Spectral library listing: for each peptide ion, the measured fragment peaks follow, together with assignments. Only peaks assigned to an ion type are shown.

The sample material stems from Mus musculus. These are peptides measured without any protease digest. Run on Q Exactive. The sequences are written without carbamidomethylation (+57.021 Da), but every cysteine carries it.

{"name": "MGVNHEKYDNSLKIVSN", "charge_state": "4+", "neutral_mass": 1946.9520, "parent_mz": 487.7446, "data": [[102.055, 233, "imm(E)"], [104.053, 514, "imm(M)"], [110.071, 217, "imm(H)"], [133.060, 656, "y1"], [136.075, 999, "imm(Y)"], [189.068, 84, "b2"], [203.065, 166, "y2-NH3"], [220.091, 199, "y2"], [560.339, 90, "y5"], [1258.506, 109, "b11-NH3"], [1275.538, 150, "b11"], [1388.611, 220, "b12"], [1516.717, 118, "b13"], [1629.783, 84, "b14"], [1816.903, 218, "y16"]]}
Confidence: 0.99

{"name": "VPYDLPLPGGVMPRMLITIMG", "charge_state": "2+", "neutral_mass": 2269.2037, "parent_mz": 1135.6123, "data": [[104.052, 21, "imm(M)"], [136.076, 91, "imm(Y)"], [169.133, 52, "a2"], [183.149, 26, "internal LP-CO"], [197.128, 119, "b2"], [207.079, 51, "y2"], [211.144, 46, "internal LP"], [233.128, 53, "internal PY-CO"], [261.123, 51, "internal PY"], [360.191, 21, "b3"], [376.149, 367, "internal PYD"], [475.218, 285, "b4"], [489.234, 350, "internal PYDL"], [560.307, 301, "a5"], [588.300, 371, "b5"], [685.360, 20, "b6"], [699.368, 58, "internal PYDLPL"], [736.888, 20, "y14²⁺"], [798.439, 199, "b7"], [967.526, 22, "b18-NH3²⁺"], [1031.565, 29, "y9"], [1086.072, 22, "y20²⁺"], [1162.597, 27, "y10"], [1472.771, 999, "y14"], [1585.837, 52, "y15"], [1682.907, 958, "y16"], [1849.986, 83, "b17"]]}
Confidence: 0.99

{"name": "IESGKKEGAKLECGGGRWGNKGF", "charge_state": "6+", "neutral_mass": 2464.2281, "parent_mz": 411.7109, "data": [[102.055, 65, "imm(E)"], [120.081, 335, "imm(F)"], [133.043, 31, "imm(C(cam))"], [166.086, 75, "y1"], [186.123, 54, "internal GK"], [215.139, 78, "a2"], [223.108, 38, "y2"], [243.133, 42, "b2"], [465.244, 18, "y4"], [565.269, 30, "y16³⁺"], [870.431, 33, "b17-H2O²⁺"], [921.458, 55, "y8"], [978.490, 195, "y9"], [1010.555, 40, "b10-H2O"], [1028.569, 35, "b10"], [1035.506, 232, "y10"], [1178.510, 20, "y11-NH3"], [1195.528, 53, "y11"], [1983.951, 49, "b19-NH3"], [2136.087, 69, "y20"], [2223.114, 99, "y21"], [2334.137, 999, "y22-H2O"], [2465.234, 119, "precursor"]]}
Confidence: 0.98